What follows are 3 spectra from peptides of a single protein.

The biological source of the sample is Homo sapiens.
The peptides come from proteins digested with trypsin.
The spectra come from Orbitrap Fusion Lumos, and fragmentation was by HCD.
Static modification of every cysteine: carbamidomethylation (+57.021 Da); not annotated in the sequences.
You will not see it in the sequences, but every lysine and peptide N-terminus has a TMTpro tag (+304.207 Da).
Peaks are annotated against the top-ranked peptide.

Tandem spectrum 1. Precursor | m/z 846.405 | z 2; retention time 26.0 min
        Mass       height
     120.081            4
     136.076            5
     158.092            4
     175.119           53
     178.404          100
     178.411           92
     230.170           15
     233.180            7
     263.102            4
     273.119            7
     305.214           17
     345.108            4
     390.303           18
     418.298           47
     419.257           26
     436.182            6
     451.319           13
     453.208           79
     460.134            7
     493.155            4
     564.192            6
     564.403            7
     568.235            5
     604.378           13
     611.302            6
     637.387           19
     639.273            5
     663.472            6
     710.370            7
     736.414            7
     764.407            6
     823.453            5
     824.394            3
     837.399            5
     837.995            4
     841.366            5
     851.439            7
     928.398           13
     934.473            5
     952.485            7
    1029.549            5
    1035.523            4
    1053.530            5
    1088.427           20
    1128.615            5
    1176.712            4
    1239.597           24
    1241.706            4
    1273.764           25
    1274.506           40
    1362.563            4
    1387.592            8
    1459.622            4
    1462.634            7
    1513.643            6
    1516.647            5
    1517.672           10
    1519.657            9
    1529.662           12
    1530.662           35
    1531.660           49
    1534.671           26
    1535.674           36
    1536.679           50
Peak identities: y1 (175.12), y3 (453.21), y4 (568.24), y5 (639.27), y7 (841.37), y8 (928.40), y9 (1088.43), y10 (1274.51), b1 (418.30), b2 (604.38), b3 (764.41), b4 (851.44), b5 (952.49), b6 (1053.53), b8 (1239.60), y1-NH3 (158.09), y2-NH3 (273.12), y3-NH3 (436.18), b5-H2O (934.47), b6-H2O (1035.52), a1 (390.30), a3 (736.41), precursor-H2O 2+ (837.40), imm. Y (136.08), whole tag (305.21)
Call: LWCSTTADYDR
Certainty: 99%

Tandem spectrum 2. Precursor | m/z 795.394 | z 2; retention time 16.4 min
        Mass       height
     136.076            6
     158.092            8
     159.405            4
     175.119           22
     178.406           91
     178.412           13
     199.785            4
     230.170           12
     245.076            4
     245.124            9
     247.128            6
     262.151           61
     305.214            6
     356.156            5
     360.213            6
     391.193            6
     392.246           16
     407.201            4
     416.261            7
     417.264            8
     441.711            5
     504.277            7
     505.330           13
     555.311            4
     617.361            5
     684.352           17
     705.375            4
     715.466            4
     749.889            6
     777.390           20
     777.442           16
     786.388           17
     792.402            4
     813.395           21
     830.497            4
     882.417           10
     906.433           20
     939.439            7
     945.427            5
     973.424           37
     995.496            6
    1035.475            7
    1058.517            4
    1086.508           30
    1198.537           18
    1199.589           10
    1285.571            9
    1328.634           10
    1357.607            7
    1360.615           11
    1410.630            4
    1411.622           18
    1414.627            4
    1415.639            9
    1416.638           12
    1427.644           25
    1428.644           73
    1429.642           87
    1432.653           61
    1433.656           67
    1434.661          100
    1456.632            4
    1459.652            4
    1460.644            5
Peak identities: y1 (175.12), y2 (262.15), y3 (391.19), y4 (504.28), y5 (617.36), y6 (777.39), y7 (906.43), y8 (1035.48), y9 (1198.54), b1 (392.25), b2 (555.31), b3 (684.35), b4 (813.40), b5 (973.42), b6 (1086.51), b7 (1199.59), b8 (1328.63), y1-NH3 (158.09), y2-NH3 (245.12), a5 (945.43), a6 (1058.52), precursor-H2O 2+ (786.39), imm. Y (136.08), whole tag (305.21)
Call: SYEECIIESR
Certainty: 99%

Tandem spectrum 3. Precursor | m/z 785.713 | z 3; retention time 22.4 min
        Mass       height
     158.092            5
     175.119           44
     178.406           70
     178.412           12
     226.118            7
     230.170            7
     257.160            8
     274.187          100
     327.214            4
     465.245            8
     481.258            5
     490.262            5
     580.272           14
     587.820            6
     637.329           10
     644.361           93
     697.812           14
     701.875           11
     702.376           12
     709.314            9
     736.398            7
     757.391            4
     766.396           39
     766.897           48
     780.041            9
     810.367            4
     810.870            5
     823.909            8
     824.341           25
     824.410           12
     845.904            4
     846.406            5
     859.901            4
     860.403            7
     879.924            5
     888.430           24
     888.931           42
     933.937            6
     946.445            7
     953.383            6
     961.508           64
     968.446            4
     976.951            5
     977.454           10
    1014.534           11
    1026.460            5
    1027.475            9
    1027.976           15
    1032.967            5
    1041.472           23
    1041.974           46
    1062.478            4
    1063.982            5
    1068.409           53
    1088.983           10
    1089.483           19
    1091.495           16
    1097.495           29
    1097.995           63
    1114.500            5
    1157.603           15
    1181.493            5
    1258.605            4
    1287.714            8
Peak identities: y1 (175.12), y2 (274.19), y4 (490.26), y5 (637.33), y6 (736.40), y8 (961.51), y8 2+ (481.26), y10 2+ (587.82), y11 (1287.71), y11 2+ (644.36), y12 2+ (701.88), y13 2+ (766.40), y14 2+ (823.91), y15 2+ (888.43), b1 (465.25), b2 (580.27), b3 (709.31), b4 (824.34), b5 (953.38), b6 (1068.41), b7 (1181.49), b9 2+ (697.81), b11 2+ (810.37), b12 2+ (859.90), b14 2+ (976.95), b15 2+ (1041.47), y1-NH3 (158.09), y2-NH3 (257.16), y10-NH3 (1157.60), y13-H2O 2+ (757.39), y15-NH3 2+ (879.92), b14-NH3 2+ (968.45), b15-NH3 2+ (1032.97), precursor-NH3 3+ (780.04), int PQ (226.12), int IGR (327.21), y12 2+ 13C (702.38), y13 2+ 13C (766.90), b11 2+ 13C (810.87), y14 2+ 13C (824.41), b12 2+ 13C (860.40), y15 2+ 13C (888.93), b14 2+ 13C (977.45), b15 2+ 13C (1041.97)
Call: CDEDEDIGRPQVFSEVR
Certainty: 99%

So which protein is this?
Cation-independent mannose-6-phosphate receptor (IGF2R, P11717).